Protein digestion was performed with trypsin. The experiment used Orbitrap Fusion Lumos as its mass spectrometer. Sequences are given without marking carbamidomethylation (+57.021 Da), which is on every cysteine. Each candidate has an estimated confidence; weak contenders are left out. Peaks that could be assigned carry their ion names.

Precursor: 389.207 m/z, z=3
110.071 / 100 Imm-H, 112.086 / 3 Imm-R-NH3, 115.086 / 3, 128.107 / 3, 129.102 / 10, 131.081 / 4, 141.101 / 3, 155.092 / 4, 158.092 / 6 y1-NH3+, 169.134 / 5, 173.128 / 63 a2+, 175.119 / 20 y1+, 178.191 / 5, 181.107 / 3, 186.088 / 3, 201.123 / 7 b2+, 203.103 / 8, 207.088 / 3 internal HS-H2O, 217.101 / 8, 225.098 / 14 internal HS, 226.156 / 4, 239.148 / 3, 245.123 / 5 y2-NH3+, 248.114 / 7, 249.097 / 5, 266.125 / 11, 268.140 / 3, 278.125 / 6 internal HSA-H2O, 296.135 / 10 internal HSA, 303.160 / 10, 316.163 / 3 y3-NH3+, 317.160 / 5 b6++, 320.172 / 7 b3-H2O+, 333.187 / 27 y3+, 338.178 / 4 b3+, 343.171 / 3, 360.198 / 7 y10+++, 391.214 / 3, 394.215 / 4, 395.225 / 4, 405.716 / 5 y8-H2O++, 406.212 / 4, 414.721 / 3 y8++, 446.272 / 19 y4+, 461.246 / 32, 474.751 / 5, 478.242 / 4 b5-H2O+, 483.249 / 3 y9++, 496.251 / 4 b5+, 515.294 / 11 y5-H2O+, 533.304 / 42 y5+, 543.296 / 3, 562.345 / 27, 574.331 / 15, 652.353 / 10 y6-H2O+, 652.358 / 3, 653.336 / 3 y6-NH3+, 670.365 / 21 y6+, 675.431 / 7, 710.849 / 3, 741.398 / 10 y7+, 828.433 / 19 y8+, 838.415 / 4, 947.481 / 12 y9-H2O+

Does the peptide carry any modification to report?
Modifications to report: none.

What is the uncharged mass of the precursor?
Neutral mass: 1164.599 Da; formula: (m/z − 1.00728) × 3.

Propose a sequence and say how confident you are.
1. SLHSAHSLASR (99%)